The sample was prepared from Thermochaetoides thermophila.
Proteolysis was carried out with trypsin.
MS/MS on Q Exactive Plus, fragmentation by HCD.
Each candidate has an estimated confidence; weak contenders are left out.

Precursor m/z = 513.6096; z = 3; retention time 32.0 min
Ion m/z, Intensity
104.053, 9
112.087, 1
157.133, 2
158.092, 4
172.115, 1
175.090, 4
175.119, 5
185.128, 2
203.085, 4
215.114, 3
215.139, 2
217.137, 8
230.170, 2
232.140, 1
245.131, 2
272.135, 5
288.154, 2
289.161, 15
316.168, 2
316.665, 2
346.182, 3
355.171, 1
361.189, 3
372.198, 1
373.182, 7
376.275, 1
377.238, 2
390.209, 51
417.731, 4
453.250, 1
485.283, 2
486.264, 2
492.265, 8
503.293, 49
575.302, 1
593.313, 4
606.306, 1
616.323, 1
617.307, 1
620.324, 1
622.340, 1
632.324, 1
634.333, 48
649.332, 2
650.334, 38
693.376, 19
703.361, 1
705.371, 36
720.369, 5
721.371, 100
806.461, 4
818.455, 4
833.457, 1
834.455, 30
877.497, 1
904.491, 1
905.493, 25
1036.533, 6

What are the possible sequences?
[TMT6plex]-FDTGALAMITGGR (0.99)

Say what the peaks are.
104.053 = M immonium, 112.087 = R-NH3 immonium, 157.133 = int(AL-CO), 158.092 = y1-NH3, 175.090 = int(AM-CO), 175.119 = y1, 185.128 = int(AL), 203.085 = int(AM), 215.114 = y2-NH3, 215.139 = int(IT), 217.137 = int(MI-CO), 230.170 = tag ion, 232.140 = y2, 245.131 = int(MI), 272.135 = y3-NH3, 289.161 = y3, 316.168 = int(LAM), 346.182 = int(MIT), 372.198 = y4-H2O, 373.182 = y4-NH3, 377.238 = b1, 390.209 = y4, 485.283 = y5-H2O, 486.264 = y5-NH3, 492.265 = b2, 503.293 = y5, 575.302 = b3-H2O, 593.313 = b3, 616.323 = y6-H2O, 617.307 = y6-NH3, 622.340 = a4, 632.324 = b4-H2O, 634.333 = y6, 650.334 = b4, 693.376 = a5, 703.361 = b5-H2O, 705.371 = y7, 721.371 = b5, 806.461 = a6, 818.455 = y8, 834.455 = b6, 877.497 = a7, 905.493 = b7, 1036.533 = b8

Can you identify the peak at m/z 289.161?
The annotation at m/z 289.161 is y3, which stands for the last 3 residues (GGR), charge 1+.

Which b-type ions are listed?
b1, b2, b3, b4, b5, b6, b7 and b8.

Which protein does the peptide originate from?
40S ribosomal protein S4 (CTHT_0012920, G0S1A6, Chaetomium thermophilum), residues 175 to 187.